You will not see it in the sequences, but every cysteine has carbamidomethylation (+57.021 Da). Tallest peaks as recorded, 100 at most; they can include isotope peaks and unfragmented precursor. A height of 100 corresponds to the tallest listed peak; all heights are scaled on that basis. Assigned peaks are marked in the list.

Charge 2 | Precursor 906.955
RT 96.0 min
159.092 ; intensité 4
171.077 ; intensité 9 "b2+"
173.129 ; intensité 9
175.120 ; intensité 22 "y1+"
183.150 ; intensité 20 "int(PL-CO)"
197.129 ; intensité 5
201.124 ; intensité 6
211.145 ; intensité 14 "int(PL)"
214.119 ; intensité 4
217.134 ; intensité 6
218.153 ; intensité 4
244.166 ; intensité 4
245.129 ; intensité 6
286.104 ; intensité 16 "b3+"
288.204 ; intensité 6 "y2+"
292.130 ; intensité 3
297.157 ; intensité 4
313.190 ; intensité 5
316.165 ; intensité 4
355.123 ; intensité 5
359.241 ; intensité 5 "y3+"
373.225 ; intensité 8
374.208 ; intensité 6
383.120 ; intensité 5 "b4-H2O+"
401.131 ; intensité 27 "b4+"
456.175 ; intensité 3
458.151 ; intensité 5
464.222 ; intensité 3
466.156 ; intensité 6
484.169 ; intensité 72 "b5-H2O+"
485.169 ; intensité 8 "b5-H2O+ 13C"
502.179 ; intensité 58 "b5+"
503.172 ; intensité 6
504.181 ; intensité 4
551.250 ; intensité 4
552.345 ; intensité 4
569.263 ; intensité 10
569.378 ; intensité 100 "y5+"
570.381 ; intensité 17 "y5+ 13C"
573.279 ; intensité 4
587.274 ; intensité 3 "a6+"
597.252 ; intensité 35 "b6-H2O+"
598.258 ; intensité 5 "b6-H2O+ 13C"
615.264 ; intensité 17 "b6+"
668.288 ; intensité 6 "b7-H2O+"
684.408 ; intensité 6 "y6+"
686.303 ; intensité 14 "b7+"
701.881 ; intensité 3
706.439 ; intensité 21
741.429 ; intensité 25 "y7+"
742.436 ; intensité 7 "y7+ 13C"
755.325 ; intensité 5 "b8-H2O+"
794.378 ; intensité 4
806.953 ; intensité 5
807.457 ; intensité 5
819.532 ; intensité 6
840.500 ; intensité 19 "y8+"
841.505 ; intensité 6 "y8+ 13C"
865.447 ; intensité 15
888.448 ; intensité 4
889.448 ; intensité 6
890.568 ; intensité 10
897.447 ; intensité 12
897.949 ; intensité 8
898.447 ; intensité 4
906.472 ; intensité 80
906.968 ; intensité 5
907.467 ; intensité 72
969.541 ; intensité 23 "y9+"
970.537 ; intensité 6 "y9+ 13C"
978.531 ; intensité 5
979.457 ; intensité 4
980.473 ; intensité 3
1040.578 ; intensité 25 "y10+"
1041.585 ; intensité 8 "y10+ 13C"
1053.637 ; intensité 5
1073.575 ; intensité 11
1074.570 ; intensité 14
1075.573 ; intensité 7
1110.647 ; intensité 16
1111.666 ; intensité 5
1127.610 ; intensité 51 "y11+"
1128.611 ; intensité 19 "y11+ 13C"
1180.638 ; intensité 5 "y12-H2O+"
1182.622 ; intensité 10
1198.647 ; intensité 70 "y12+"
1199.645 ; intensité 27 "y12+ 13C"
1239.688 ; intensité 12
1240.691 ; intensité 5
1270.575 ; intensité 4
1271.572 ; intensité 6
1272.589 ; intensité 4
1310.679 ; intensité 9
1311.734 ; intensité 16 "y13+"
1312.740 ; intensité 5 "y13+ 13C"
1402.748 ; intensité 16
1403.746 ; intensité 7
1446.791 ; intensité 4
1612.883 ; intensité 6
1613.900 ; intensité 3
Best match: (+26)-SGDDTIASAEVGDPLALR, probability 0.90
Intensity explained: 59%; Backbone bonds with an ion: 15 of 17; From protein: Uncharacterized protein (A0A8R2AQ50); Organism: Bombyx mori

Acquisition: Source organism: Bombyx mori. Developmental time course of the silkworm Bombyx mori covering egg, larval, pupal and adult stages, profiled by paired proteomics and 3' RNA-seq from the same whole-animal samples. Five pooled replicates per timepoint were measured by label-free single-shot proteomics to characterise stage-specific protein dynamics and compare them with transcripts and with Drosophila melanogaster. Sample details: material: whole animal; time: pupa, day 3 post-pupation; stage: pupa. Proteins were subjected to digestion with trypsin. Acquisition details: instrument Orbitrap Exploris 480, fragmentation HCD.